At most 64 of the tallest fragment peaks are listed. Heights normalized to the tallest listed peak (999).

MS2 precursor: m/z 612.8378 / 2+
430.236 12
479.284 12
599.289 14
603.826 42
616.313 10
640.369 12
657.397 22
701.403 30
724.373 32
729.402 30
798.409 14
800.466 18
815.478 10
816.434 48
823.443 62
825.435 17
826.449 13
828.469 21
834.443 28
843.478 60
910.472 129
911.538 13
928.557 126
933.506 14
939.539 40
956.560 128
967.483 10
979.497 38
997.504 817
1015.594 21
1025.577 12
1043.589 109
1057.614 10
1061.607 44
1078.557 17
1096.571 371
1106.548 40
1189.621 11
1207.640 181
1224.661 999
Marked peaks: y5 724.373, y6 +V 823.443, y7 +S 910.472, y8 +S 997.504, y9 +V 1096.571, b6 657.397, b7 +W 843.478, b8 +I 956.560, b9 +S 1043.589, y8-18 979.497, y9-18 1078.557, b6-17 640.369, b7-17 826.449, b8-17 939.539, b9-18 1025.577, a7 815.478, a8 928.557, a9 1015.594, p-18^2 603.826, p 1224.661, SSVR internal 430.236
First choice: KVSSVRWISY [99%]
Modified residues: none; Molecular formula: C57H89N15O15; Monoisotopic mass: 1223.6663 Da; Precursor error: -4.3 ppm; Explained intensity: 84%; Bond coverage: 9 of 9; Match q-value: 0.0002; Species: Homo sapiens

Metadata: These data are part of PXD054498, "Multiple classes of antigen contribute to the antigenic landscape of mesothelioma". Sample organism: Homo sapiens. Was there a digestion step? No, the peptides were measured without protease treatment. The instrument in this experiment was Bruker Daltonics timsTOF series.